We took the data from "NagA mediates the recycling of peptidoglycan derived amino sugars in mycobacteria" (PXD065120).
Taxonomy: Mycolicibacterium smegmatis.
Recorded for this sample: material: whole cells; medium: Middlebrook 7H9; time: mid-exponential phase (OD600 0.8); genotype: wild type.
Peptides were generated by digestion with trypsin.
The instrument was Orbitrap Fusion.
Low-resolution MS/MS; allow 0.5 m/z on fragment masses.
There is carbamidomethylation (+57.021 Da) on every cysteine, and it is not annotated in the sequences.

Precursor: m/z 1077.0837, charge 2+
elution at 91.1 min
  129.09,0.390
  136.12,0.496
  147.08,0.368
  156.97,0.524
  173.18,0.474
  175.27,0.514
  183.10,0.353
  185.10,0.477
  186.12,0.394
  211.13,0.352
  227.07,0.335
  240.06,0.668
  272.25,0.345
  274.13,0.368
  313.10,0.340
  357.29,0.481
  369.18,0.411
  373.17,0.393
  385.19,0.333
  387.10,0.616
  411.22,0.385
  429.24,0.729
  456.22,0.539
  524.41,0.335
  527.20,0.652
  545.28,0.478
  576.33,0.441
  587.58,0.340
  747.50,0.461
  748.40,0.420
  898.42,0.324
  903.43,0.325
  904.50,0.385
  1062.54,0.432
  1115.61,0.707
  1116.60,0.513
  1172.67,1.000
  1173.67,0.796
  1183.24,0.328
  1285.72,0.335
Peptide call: IASDVTAPLLGPGGASAVFGPQK, 0.99
Mods: none
Monoisotopic mass: 2152.1528 Da
Backbone bonds with an ion: 10 of 22
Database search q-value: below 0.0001
From protein: Glycerate kinase (MSMEG_2528, A0QVC7)
Position in protein: 190-212
Neutral mass: 2152.153 Da
Stretches of unproven order: I1-A2, V5-L9, P12-G14, A15-V18, G20-Q22
What each peak is: 1172.67 -> y13 | 1173.67 -> y13 isotope | 429.24 -> y4 | 1115.61 -> y12 | 387.10 -> b4 | 1116.60 -> y12 isotope | 185.10 -> b2 | 576.33 -> y5 | 369.18 -> b4-H2O | 129.09 -> y1-H2O | 411.22 -> y4-H2O | 904.50 -> y9 | 147.08 -> y1 | 272.25 -> b3 | 1285.72 -> y14